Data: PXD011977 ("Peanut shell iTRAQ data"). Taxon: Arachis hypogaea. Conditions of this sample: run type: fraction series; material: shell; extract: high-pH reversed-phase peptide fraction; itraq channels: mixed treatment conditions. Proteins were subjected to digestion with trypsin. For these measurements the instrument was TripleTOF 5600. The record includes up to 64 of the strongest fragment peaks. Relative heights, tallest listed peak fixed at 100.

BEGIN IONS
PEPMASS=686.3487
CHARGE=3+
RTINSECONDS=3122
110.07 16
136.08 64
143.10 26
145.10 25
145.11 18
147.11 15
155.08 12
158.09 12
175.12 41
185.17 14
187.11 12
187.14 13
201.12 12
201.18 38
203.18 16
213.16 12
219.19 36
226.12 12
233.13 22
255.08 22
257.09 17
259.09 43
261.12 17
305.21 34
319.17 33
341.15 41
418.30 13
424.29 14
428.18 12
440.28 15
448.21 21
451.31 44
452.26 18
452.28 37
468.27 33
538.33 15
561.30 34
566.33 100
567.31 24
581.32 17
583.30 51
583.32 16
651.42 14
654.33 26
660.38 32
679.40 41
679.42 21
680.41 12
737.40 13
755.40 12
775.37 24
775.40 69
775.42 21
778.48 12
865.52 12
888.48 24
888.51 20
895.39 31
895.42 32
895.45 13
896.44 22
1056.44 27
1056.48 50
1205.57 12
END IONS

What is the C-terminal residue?
R = arginine.

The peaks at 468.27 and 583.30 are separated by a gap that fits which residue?
The interval measures 115.03 and matches aspartate (D), residue mass 115.03.

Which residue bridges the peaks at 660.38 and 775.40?
Delta = 115.02; match: aspartate (D) (residue mass 115.03).

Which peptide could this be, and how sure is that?
[iTRAQ8plex]-YDATADDLIDVIEGSR, 0.99

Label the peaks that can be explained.
immonium Y: 136.08
y1-NH3+: 158.09
y1+: 175.12
tag ion: 305.21
y3+: 319.17
a1+: 440.28
y4+: 448.21
b1+: 468.27
y5+: 561.30
b2+: 583.30
b3+: 654.33
y6+: 660.38
y7+: 775.40
y8+: 888.48
b7+: 1056.48